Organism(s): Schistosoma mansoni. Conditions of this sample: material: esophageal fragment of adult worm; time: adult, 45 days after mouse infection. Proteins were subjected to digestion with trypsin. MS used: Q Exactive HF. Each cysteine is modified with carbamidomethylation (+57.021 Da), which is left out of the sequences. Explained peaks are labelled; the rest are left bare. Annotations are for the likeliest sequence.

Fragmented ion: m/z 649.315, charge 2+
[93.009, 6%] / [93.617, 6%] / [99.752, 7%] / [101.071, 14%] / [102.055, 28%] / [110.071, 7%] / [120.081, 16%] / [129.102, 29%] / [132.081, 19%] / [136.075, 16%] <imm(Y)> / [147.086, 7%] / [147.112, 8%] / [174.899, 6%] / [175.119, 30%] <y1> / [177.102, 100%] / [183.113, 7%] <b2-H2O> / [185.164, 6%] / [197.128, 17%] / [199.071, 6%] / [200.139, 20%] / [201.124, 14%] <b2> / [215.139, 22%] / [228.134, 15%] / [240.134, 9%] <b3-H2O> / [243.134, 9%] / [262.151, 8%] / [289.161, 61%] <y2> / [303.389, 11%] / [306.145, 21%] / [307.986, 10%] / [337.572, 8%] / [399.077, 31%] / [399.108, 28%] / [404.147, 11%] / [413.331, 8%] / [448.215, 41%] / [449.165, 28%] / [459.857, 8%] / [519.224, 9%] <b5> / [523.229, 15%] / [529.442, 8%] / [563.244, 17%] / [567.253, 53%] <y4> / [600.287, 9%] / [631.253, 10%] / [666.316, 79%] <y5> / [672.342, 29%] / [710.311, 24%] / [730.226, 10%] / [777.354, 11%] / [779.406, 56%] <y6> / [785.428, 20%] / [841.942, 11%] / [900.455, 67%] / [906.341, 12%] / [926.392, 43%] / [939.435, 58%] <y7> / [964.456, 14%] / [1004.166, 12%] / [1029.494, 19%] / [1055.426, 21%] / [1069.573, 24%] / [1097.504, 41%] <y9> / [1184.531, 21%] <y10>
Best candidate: ISGTCLVYDNR (99%)
Modifications: only the fixed ones | Molecular formula: C54H88N16O19S | Calculated mass: 1296.6132 Da | Intensity explained: 33% | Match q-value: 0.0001 | Order not fixed by the main ion series: G3-T4, Y8-D9